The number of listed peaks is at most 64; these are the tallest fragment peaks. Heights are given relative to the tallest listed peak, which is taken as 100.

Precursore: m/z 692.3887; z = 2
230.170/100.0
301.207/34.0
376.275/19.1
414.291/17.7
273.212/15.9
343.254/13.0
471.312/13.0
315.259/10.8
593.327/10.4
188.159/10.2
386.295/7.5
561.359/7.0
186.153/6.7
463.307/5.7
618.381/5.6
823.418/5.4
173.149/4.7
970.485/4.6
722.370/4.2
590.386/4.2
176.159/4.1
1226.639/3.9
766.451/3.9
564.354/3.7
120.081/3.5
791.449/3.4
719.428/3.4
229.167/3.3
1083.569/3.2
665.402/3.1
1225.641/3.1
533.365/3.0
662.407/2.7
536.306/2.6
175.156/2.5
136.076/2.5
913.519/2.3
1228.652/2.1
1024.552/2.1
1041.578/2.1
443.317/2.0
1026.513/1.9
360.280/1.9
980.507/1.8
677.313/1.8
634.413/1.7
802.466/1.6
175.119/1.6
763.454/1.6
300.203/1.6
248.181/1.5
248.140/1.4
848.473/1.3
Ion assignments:
imm. F 120.081
intact tag 230.170
a1 273.212
b1 301.207
y1 376.275
a2 386.295
b2 414.291
a3 533.365
y2 536.306
b3 561.359
y3 593.327
a4 634.413
b4 662.407
y4 722.370
a5 763.454
b5 791.449
y5 823.418
b6 848.473
y6 970.485
y7 1083.569
Interpretation: [+229.1629]-AIFTEGC[+57.0215]K[+229.1629]
Reliability: confident, 99%
Not ruled out: none in contention
Molecular formula: C56[13C]8H104N12[15N]2O17S
Theoretical neutral mass: 1382.7634 Da
Precursor error: -0.4 ppm
Explained intensity: 65%
Bonds covered: 7 of 7
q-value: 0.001
Order taken from the database: none

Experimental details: The digest was prepared with trypsin. Spectra were recorded on Q Exactive using HCD fragmentation.